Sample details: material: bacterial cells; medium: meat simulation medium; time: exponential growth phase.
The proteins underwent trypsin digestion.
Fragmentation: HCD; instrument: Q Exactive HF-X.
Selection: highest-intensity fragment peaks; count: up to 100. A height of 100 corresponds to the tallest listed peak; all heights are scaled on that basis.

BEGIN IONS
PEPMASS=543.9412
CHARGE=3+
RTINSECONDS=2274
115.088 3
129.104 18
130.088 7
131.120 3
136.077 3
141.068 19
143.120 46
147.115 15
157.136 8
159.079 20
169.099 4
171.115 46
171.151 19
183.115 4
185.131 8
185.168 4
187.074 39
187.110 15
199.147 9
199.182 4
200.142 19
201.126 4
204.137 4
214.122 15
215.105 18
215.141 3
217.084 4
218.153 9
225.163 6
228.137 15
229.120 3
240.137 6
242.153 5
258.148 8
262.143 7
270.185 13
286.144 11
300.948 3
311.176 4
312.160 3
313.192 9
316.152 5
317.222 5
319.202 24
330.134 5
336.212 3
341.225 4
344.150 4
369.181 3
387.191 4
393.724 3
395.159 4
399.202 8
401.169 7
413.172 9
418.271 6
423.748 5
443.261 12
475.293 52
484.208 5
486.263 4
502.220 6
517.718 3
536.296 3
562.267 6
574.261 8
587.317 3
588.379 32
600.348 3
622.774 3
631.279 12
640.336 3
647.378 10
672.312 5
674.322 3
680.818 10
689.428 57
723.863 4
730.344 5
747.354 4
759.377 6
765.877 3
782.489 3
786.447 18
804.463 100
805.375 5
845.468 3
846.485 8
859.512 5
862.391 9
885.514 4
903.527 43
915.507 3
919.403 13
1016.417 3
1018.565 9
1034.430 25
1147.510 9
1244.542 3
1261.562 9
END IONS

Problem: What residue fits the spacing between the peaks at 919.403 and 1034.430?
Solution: Here the gap is 115.027, a match for aspartate (D) with its residue mass of 115.027.

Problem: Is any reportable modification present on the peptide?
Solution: The answer is no.

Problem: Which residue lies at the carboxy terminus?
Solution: Residue: lysine (K).

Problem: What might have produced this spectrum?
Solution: {"VAVVNLDDGGQYHDK": "99%"}

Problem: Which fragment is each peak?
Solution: y(1)-H2O+ 129.104 | y(1)-NH3+ 130.088 | imm(Y) 136.077 | a(2)+ 143.120 | y(1)+ 147.115 | b(2)+ 171.115 | y(2)+ 262.143 | b(3)+ 270.185 | VVN internal 313.192 | LDD internal 344.150 | y(3)+ 399.202 | LDDG internal 401.169 | y(9)++ 517.718 | y(4)+ 562.267 | y(10)++ 574.261 | y(11)-NH3++ 622.774 | y(11)++ 631.279 | y(5)-H2O+ 672.312 | y(12)++ 680.818 | y(6)+ 747.354 | y(14)++ 765.877 | y(8)+ 919.403 | y(9)-H2O+ 1016.417 | y(9)+ 1034.430 | y(10)+ 1147.510 | y(11)-NH3+ 1244.542 | y(11)+ 1261.562

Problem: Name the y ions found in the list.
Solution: y1, y2, y3, y4, y6, y8, y9, y10, y11, y12 and y14.

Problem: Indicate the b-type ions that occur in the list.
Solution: b2 and b3.